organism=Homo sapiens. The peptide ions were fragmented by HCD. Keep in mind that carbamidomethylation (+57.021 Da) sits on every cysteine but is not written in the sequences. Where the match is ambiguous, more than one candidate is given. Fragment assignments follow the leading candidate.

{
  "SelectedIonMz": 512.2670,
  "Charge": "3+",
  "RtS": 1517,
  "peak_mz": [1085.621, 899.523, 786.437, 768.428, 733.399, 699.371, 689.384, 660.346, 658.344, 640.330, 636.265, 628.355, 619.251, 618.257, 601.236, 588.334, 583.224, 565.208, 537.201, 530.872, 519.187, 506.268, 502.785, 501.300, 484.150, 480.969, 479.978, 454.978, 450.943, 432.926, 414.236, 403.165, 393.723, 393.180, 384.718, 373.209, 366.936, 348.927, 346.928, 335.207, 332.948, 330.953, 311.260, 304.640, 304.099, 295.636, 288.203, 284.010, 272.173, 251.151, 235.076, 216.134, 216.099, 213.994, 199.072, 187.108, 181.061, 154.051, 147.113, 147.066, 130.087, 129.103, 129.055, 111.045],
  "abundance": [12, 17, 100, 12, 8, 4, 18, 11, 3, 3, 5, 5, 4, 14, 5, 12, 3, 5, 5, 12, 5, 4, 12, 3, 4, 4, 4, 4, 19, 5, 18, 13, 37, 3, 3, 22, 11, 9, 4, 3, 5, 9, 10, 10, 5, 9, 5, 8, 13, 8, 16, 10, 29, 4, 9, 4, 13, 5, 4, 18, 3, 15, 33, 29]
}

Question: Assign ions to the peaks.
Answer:
y1 +K: 147.11
y3 +PE: 373.21
y3²⁺: 187.11
y4 +K: 501.30
y4²⁺: 251.15
y5 +S: 588.33
y6 +T: 689.38
y7 +P: 786.44
y7²⁺: 393.72
y8 +L: 899.52
y10 +SV: 1085.62
y12²⁺ +SM[Oxidation]: 660.35
b2 +SQ: 216.10
b5 +SM[Oxidation]S: 537.20
b6 +V: 636.27
y1-H2O: 129.10
y1-NH3: 130.09
y7-H2O: 768.43
y7-H2O²⁺: 384.72
b2-NH3: 199.07
b5-H2O: 519.19
b6-H2O: 618.26
b6-NH3: 619.25
precursor-H2O³⁺: 506.27
internal SK: 216.13
internal SM[Oxidation]: 235.08
internal PTSK: 414.24
internal PTSKPE: 640.33

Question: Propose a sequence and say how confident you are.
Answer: SQSM[Oxidation]SVLPTSKPEK, 0.99